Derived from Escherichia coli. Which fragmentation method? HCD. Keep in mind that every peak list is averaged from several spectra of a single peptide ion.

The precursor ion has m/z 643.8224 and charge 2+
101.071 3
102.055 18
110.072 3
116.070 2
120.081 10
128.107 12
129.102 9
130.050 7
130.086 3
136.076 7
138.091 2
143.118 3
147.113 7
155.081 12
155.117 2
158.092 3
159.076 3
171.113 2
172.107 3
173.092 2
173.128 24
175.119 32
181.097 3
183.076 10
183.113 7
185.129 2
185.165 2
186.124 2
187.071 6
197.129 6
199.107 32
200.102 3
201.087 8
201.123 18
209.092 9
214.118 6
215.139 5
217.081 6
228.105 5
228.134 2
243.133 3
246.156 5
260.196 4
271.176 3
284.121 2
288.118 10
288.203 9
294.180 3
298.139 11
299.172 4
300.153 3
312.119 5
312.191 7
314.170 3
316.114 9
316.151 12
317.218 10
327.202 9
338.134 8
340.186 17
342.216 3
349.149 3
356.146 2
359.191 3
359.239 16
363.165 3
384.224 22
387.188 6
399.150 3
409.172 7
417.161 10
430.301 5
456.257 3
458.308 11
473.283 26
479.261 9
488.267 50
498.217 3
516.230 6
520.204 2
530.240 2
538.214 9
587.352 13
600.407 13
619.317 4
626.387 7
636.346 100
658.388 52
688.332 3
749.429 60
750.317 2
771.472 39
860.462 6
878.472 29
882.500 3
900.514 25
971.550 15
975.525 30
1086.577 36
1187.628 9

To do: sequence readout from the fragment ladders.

Precursor m/z 643.8224, charge 2+, neutral mass 1285.630 Da.

The y ladder begins at 19.018 (water plus a proton) and is read from the C-terminus:
y1 175.119: +156.101 = R
y2 288.203: +113.084 = L/I
y3 359.239: +71.036 = A
y4 473.283: +114.044 = N
y5 636.346: +163.063 = Y
y6 749.429: +113.083 = L/I
y7 878.472: +129.043 = E
y8 975.525: +97.053 = P
What is left from the last y ion to MH+: 311.11 = an unassigned stretch

b ions, from the N-terminus, starting at a proton (1.007):
b ion 183.076: +182.069 = an unassigned stretch
b ion 312.119: +129.043 = E
b ion 409.172: +97.053 = P
b ion 538.214: +129.042 = E

Together the steps give (182.069 Da)EPELYNALR, with each open stretch written as its mass. L stands for leucine or isoleucine, which have the same mass.

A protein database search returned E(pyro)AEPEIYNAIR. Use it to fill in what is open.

E(pyro)A accounts for the 182.069 gap (calc. 182.069).
Whole peptide: calculated 1285.630 Da, measured 1285.630.

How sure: secure, 99%
Fragment matches:
102.055 imm. E
136.076 imm. Y
155.081 a2
158.092 y1-NH3
173.092 internal AE-CO
175.119 y1
183.076 b2
185.129 internal AI
201.087 internal AE
215.139 internal EI-CO
243.133 internal EI
271.176 y2-NH3
284.121 a3
288.203 y2
298.139 internal AEP
299.172 internal NAI
312.119 b3
338.134 internal EPE-H2O
340.186 internal PEI
342.216 y3-NH3
349.149 internal YNA
356.146 internal EPE
359.239 y3
409.172 b4
456.257 y4-NH3
473.283 y4
479.261 y8-H2O^2+
488.267 y8^2+
520.204 b5-H2O
538.214 b5
619.317 y5-NH3
636.346 y5
688.332 internal PEIYNA
749.429 y6
860.462 y7-H2O
878.472 y7
975.525 y8